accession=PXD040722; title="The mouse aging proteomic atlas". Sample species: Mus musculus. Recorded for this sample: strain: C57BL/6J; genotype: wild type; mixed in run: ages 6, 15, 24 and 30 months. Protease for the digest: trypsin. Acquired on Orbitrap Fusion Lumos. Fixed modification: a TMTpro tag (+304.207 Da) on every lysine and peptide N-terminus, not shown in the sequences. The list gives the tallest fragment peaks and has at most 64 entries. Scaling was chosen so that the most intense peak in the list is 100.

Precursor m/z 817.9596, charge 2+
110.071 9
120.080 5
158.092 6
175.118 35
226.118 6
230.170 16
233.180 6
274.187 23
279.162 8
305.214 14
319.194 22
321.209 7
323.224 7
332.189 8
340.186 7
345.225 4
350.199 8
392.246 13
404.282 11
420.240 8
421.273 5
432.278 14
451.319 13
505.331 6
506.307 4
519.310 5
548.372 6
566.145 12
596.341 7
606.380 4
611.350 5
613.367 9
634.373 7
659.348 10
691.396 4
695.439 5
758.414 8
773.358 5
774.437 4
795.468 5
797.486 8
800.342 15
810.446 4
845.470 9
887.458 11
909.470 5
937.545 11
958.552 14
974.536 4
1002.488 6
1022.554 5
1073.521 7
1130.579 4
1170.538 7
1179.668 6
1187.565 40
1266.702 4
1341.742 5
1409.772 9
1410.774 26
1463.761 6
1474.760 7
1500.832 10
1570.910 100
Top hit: SLEGM(ox)ALPLEVR (prob. 0.99)
Modified residues: oxidation on M5; Formula: C65[13C]7H124N16[15N]2O22S; Explained intensity: 28%; Source protein: Disco interacting protein 2 homolog C (Dip2c, E9PWR4); Species: Mus musculus; Order not fixed by the main ion series: P8-E10
Identified fragments: 158.09 is y1-NH3; 175.12 is y1; 274.19 is y2; 305.21 is tag ion; 392.25 is b1; 505.33 is b2; 596.34 is y5-NH3; 606.38 is a3; 613.37 is y5; 634.37 is b3; 691.40 is b4; 774.44 is b5-CH4SO; 797.49 is y7; 845.47 is b6-CH4SO; 909.47 is b6; 937.55 is y9-CH4SO; 958.55 is b7-CH4SO; 1022.55 is b7; 1130.58 is y10; 1179.67 is y11-CH4SO